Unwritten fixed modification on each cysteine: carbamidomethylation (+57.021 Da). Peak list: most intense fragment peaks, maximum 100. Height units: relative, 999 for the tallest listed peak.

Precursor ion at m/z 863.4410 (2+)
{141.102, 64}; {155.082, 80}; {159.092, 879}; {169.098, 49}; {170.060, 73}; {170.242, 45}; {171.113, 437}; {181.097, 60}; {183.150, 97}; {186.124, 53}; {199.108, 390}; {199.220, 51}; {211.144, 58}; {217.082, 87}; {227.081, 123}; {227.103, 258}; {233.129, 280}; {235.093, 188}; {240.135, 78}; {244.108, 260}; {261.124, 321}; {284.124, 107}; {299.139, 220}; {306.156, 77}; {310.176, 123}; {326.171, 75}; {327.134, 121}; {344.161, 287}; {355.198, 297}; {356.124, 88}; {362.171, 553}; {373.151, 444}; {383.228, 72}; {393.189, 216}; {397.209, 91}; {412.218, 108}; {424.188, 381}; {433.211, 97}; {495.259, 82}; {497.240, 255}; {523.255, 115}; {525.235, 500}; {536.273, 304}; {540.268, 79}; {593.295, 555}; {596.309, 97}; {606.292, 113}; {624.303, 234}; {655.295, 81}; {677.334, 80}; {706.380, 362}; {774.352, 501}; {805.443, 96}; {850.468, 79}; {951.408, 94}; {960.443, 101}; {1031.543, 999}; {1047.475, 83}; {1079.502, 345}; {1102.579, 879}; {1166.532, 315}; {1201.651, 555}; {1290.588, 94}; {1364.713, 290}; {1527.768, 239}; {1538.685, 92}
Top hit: TPYYVAPEVLGPEKY, probability 99%
Modifications: none
Molecular formula: C83H120N16O24
Mass error: +0.8 ppm
Intensity explained: 67%
Bond coverage: 10 of 14
Order not fixed by the main ion series: T1-P2, P7-E8, P12-E13, K14-Y15
Assignments:
mz,ion
310.176,y2
536.273,y4
593.295,y5
706.380,y6
805.443,y7
1031.543,y9
1102.579,y10
1201.651,y11
1364.713,y12
1527.768,y13
199.108,b2
362.171,b3
525.235,b4
624.303,b5
181.097,b2-H2O
344.161,b3-H2O
606.292,b5-H2O
677.334,b6-H2O
171.113,a2
497.240,a4
596.309,a5
141.102,internal AP-CO
155.082,internal GP
169.098,internal AP
227.103,internal PE
233.129,internal PY-CO
261.124,internal PY
284.124,internal GPE
299.139,internal YY-CO
326.171,internal PEV
327.134,internal YY
355.198,internal PEK
397.209,internal VAPE
412.218,internal GPEK
424.188,internal PYY
523.255,internal PYYV

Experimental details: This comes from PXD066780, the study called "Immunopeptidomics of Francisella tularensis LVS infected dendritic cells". Keep in mind that nobody digested this sample with a protease before measuring it. The spectra were recorded on Q Exactive.